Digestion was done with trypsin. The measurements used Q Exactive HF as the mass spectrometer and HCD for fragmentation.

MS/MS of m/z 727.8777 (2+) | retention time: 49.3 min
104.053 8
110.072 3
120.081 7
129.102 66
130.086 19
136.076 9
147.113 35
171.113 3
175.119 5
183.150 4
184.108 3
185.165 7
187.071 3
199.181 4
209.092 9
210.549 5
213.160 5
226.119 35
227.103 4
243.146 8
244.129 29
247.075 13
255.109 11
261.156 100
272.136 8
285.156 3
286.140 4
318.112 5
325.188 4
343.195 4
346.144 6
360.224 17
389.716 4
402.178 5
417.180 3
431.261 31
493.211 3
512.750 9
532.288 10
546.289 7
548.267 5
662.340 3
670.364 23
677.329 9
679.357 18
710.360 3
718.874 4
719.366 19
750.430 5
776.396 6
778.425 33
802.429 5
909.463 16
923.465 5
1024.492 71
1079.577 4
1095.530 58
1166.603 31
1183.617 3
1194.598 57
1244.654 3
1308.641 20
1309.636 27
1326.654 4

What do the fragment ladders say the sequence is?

The precursor appears at m/z 727.8777 with charge 2+; its neutral mass is 1453.741 Da.

Here is the y series, read from the C-terminus and starting from water plus a proton (19.018):
y1 147.113: +128.095 = K
y2 261.156: +114.043 = N
y3 360.224: +99.068 = V
y4 431.261: +71.037 = A
y5 546.289: +115.028 = D
y6 677.329: +131.040 = M
y7 776.396: +99.067 = V
y8 923.465: +147.069 = F
y10 1183.617: +260.152 = a gap (could be F + L/I, in either order)
From the last y ion to the whole peptide (MH+): 271.13 = a gap (could be D + R, in either order)

Here is the b series, read from the N-terminus and starting from a proton (1.007):
b2 272.136: +271.129 = a gap (could be D + R, in either order)
b4 532.288: +260.152 = a gap (could be F + L/I, in either order)
b5 679.357: +147.069 = F
b6 778.425: +99.068 = V
b7 909.463: +131.038 = M
b8 1024.492: +115.029 = D
b9 1095.530: +71.038 = A
b10 1194.598: +99.068 = V
b11 1308.641: +114.043 = N
MH+ - H2O - last b ion: 128.10 = K

These singly charged ions give only part of the sequence: {271.129}{260.152}FVMDAVNK.

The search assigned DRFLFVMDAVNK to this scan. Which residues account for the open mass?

- DR: calculated 271.128, observed 271.129
- FL: calculated 260.152, observed 260.152
Whole peptide: calculated 1453.739 Da, measured 1453.741.

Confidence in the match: very strong
Matched peaks: 147.113 y1 | 261.156 y2 | 360.224 y3 | 431.261 y4 | 546.289 y5 | 677.329 y6 | 776.396 y7 | 923.465 y8 | 1183.617 y10 | 670.364 y11²⁺ | 272.136 b2 | 532.288 b4 | 679.357 b5 | 778.425 b6 | 389.716 b6²⁺ | 909.463 b7 | 1024.492 b8 | 512.750 b8²⁺ | 1095.530 b9 | 548.267 b9²⁺ | 1194.598 b10 | 1308.641 b11 | 129.102 y1-H2O | 130.086 y1-NH3 | 243.146 y2-H2O | 244.129 y2-NH3 | 343.195 y3-NH3 | 255.109 b2-NH3 | 402.178 b3-NH3 | 750.430 a6 | 1166.603 a10 | 718.874 prec-H2O²⁺ | 719.366 prec-NH3²⁺ | 171.113 internal-AV | 187.071 internal-DA | 247.075 internal-MD | 285.156 internal-AVN | 286.140 internal-DAV | 318.112 internal-MDA | 346.144 internal-VMD | 417.180 internal-VMDA | 493.211 internal-FVMD | 104.053 Imm-M | 120.081 Imm-F | 1309.636 b11+i